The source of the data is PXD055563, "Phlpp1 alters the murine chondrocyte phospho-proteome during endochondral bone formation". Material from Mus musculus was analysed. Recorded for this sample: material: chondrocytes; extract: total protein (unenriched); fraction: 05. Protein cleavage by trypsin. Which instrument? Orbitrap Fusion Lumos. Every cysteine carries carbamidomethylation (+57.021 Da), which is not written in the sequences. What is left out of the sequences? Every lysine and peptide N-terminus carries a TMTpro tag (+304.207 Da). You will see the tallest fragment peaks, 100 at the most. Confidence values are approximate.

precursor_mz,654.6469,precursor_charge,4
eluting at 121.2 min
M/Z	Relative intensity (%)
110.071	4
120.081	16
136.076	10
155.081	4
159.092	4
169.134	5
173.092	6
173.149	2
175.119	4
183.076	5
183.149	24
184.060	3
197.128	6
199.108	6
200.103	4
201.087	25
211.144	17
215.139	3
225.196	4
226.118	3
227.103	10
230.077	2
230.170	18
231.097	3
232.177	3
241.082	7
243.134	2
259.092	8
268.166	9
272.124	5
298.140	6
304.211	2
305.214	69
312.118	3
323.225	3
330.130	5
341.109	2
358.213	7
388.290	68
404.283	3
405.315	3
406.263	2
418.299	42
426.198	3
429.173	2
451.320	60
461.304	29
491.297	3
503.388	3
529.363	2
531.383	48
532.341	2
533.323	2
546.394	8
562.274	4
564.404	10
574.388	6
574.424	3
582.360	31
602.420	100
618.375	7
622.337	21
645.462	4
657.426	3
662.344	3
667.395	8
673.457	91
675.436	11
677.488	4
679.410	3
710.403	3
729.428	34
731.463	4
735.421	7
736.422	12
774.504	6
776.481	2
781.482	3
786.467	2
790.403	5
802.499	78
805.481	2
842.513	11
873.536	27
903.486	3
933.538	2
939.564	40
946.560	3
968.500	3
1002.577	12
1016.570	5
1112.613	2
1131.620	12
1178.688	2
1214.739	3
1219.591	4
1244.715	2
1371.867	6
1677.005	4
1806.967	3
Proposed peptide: LLAAEAEELKPLFMK
Confidence: secure
Elemental formula: C103[13C]21H206N20[15N]6O31S; Calculated mass: 2614.5590 Da; Mass error: -0.2 ppm; Explained intensity: 70%; Cleavages seen: 14 of 14; Protein match: Sterol O-acyltransferase 1 (Soat1, Q61263); Residues: 43-57; Neutral mass: 2614.558 Da; Residues the ladder does not order: none
Ions assigned: 451.32 -> y1, 582.36 -> y2, 729.43 -> y3, 842.51 -> y4, 939.56 -> y5, 1371.87 -> y6, 418.30 -> b1, 531.38 -> b2, 602.42 -> b3, 673.46 -> b4, 802.50 -> b5, 873.54 -> b6, 1002.58 -> b7, 1131.62 -> b8, 1244.72 -> b9, 1677.01 -> b10, 503.39 -> a2, 574.42 -> a3, 645.46 -> a4, 774.50 -> a5, 173.09 -> internal-AE-CO, 183.08 -> internal-AE-H2O, 183.15 -> internal-PL-CO, 201.09 -> internal-AE, 211.14 -> internal-PL, 215.14 -> internal-EL-CO, 231.10 -> internal-EE-CO, 241.08 -> internal-EE-H2O, 243.13 -> internal-EL, 259.09 -> internal-EE, 272.12 -> internal-AAE, 312.12 -> internal-EAE-H2O, 330.13 -> internal-EAE, 358.21 -> internal-PLF, 546.39 -> internal-LK, 657.43 -> internal-ELK-H2O, 675.44 -> internal-ELK, 120.08 -> F immonium, 305.21 -> tag ion